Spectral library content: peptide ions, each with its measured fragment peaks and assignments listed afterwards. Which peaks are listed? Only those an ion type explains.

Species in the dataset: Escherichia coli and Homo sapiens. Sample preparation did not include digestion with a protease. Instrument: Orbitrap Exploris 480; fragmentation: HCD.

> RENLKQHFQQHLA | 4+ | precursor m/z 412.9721
110.071:1000 "imm(H)"
120.081:596 "imm(F)"
203.140:103 "y2"
286.153:66 "b2"
400.190:156 "b3"
453.750:285 "b7²⁺"
482.911:111 "b11³⁺"
485.284:78 "a4"
496.235:90 "y8-NH3²⁺"
513.280:137 "b4"
527.288:65 "b8²⁺"
579.297:63 "y5-NH3"
591.313:175 "b9²⁺"
596.319:54 "y5"
641.365:80 "b5"
646.827:140 "b10-NH3²⁺"
655.342:311 "b10²⁺"
769.437:48 "b6"
Reliability: 0.99

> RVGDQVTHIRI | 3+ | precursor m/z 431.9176
110.071:683 "imm(H)"
120.081:432 "b2-NH3²⁺"
132.102:152 "y1"
269.676:223 "y4²⁺"
278.646:71 "b5²⁺"
288.203:127 "y2"
313.197:57 "b3"
320.200:135 "y5²⁺"
378.705:65 "b7²⁺"
401.288:295 "y3"
425.914:103 "precursor-H2O³⁺"
428.225:589 "b4"
538.348:580 "y4"
556.284:1000 "b5"
621.377:67 "y5-H2O"
627.358:176 "a6"
639.395:835 "y5"
655.353:255 "b6"
739.372:96 "b7-NH3"
756.400:127 "b7"
Reliability: 0.99

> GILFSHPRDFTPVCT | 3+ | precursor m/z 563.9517
110.071:373 "imm(H)"
120.066:1000 "y1"
120.081:357 "imm(F)"
143.118:988 "a2"
169.133:228 "PV-CO internal"
171.113:387 "b2"
197.129:155 "PV internal"
203.086:48 "VC internal"
205.064:373 "y2-H2O"
223.075:660 "y2"
225.098:72 "SH internal"
233.165:124 "LF-CO internal"
261.161:60 "LF internal"
284.197:286 "b3"
300.138:190 "PVC internal"
512.270:76 "b9²⁺"
585.806:184 "b10²⁺"
617.305:91 "PRDFT internal"
627.325:423 "b11-H2O²⁺"
636.330:590 "b11²⁺"
655.356:136 "b6"
675.852:95 "b12-H2O²⁺"
676.350:99 "b12-H2O²⁺ 13C"
684.858:183 "b12²⁺"
714.352:88 "PRDFTP internal"
734.390:110 "b13²⁺"
938.445:57 "y8"
1035.495:65 "y9"
1243.657:101 "a11"
1253.640:156 "b11-H2O"
1271.657:238 "b11"
Reliability: 0.99

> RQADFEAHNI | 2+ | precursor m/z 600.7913
110.071:987 "imm(H)"
120.081:90 "imm(F)"
229.119:91 "y2-NH3"
246.145:96 "y2"
383.204:107 "y3"
471.230:209 "b4"
478.223:282 "b8²⁺"
526.730:38 "b9-NH3²⁺"
535.244:266 "b9²⁺"
592.279:86 "precursor-NH3²⁺"
618.298:50 "b5"
719.348:64 "a6"
747.342:380 "b6"
790.387:221 "a7"
801.348:51 "b7-NH3"
818.380:1000 "b7"
927.447:71 "a8"
955.441:150 "b8"
Reliability: 0.99